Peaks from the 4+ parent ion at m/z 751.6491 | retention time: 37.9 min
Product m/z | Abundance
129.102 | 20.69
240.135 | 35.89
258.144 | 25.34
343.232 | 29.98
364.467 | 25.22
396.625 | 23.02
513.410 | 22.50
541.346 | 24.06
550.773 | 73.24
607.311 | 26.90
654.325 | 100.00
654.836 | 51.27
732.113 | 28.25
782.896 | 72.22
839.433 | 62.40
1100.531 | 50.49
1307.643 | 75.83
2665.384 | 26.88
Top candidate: MAEGIKGEGLNLIIGSIPYSDKDIGDAVK - 60%; else something unlisted - 40%
Peak annotations:
  654.325 y12^2
  1307.643 y12
  550.773 b11^2
  782.896 y15^2
  839.433 y16^2
  1100.531 b11
  240.135 internal-IGS-18
  607.311 b12^2
  258.144 internal-IGS
  129.102 y1-18

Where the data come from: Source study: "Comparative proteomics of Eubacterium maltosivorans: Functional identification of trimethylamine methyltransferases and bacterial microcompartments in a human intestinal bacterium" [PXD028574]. The analysed material came from Eubacterium maltosivorans. Experimental condition: material: cells; medium: basal medium with 2.5 g/L peptone and 2.5 g/L yeast extract; time: late exponential phase. The protease used was trypsin. Instrument: Orbitrap Exploris 480 (fragmentation by HCD).